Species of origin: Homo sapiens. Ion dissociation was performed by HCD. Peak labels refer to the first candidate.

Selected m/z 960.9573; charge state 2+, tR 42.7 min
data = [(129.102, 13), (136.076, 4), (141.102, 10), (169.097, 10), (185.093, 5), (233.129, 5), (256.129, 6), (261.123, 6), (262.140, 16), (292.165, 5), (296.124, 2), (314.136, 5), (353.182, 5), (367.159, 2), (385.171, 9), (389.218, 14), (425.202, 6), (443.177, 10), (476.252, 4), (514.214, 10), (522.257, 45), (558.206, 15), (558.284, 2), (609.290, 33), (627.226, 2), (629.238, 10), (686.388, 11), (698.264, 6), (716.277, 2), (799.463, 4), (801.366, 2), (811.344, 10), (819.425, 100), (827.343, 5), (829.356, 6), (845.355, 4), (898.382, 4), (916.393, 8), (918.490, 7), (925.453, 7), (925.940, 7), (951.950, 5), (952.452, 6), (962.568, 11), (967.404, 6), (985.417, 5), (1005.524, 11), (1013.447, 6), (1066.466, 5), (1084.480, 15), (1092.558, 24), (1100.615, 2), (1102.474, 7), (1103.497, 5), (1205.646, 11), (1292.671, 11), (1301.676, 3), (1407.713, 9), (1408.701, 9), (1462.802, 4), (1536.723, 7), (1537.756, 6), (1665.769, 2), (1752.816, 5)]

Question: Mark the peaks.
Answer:
y2	262.14
y3	425.20
y4	522.26
y5	609.29
y7	819.43
y8	918.49
y9	1005.52
y10	1092.56
y11	1205.65
y12	1292.67
y13	1407.71
y14	1536.72
y15	1665.77
y16	1752.82
b2	169.10
b3	256.13
b4	385.17
b5	514.21
b6	629.24
b7	716.28
b8	829.36
b9	916.39
b11	1102.47
b4-H2O	367.16
b7-H2O	698.26
b8-H2O	811.34
b9-H2O	898.38
b10-H2O	985.42
b11-H2O	1084.48
a2	141.10
a8	801.37
prec-H2O^2+	951.95
prec-NH3^2+	952.45
internal PS	185.09
internal PY-CO	233.13
internal PY	261.12
internal YK	292.17
internal PSE-H2O	296.12
internal PSE	314.14
internal PYK	389.22
internal PSEE	443.18
internal SPYK	476.25
internal PSEED	558.21
internal PISPYK	686.39
immonium Y	136.08

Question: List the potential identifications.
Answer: {"APSEEDSLSSVPISPYKD": "secure, 99%"}